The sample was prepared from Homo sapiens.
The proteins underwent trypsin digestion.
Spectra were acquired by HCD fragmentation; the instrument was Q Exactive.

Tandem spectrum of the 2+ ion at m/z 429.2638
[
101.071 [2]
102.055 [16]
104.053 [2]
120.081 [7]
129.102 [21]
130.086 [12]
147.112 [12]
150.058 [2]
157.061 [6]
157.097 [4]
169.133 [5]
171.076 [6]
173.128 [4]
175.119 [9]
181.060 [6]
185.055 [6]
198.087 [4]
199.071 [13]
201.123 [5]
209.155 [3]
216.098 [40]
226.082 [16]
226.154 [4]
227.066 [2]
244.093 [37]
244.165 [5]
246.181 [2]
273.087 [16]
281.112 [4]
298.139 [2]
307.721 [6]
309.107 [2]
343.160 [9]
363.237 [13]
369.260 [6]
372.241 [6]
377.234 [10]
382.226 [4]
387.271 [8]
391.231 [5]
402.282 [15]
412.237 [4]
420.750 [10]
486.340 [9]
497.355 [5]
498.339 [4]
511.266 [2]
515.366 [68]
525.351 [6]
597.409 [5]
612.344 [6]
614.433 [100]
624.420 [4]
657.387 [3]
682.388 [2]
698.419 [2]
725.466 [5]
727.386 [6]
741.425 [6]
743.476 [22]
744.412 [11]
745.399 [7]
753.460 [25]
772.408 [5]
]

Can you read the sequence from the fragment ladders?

Precursor record: m/z 429.2638 | charge 2+ | neutral mass 856.513 Da.

Stepping through the y ions from the C-terminus, beginning from water plus a proton (19.018):
y1 147.112: +128.094 = K
y2 246.181: +99.069 = V
y3 402.282: +156.101 = R
y4 515.366: +113.084 = L/I
y5 614.433: +99.067 = V
y6 743.476: +129.043 = E
Remainder from the last y ion to MH+: 114.04 = N

b series | from N-terminus | start H+ (1.007):
b2 244.093: +243.086 = a mass that would fit D + Q, or E + N, or G + W
b3 343.160: +99.067 = V
b5 612.344: +269.184 = a mass that would fit L/I + R
Remainder from the last b ion to MH+ minus water: 227.17 = a mass that would fit K + V

The match is NEVLRVK (calculated mass 856.513 Da). Caveat: nothing in these steps tells L from I.

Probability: 99%
Identified fragments: 102.055 = imm(E), 129.102 = y1-H2O, 130.086 = y1-NH3, 147.112 = y1, 216.098 = a2, 226.082 = b2-H2O, 227.066 = b2-NH3, 244.093 = b2, 246.181 = y2, 307.721 = y5^2, 343.160 = b3, 363.237 = y6-H2O^2, 369.260 = int. VLR, 372.241 = y6^2, 402.282 = y3, 420.750 = precursor-NH3^2, 497.355 = y4-H2O, 498.339 = y4-NH3, 515.366 = y4, 597.409 = y5-NH3, 612.344 = b5, 614.433 = y5, 725.466 = y6-H2O, 743.476 = y6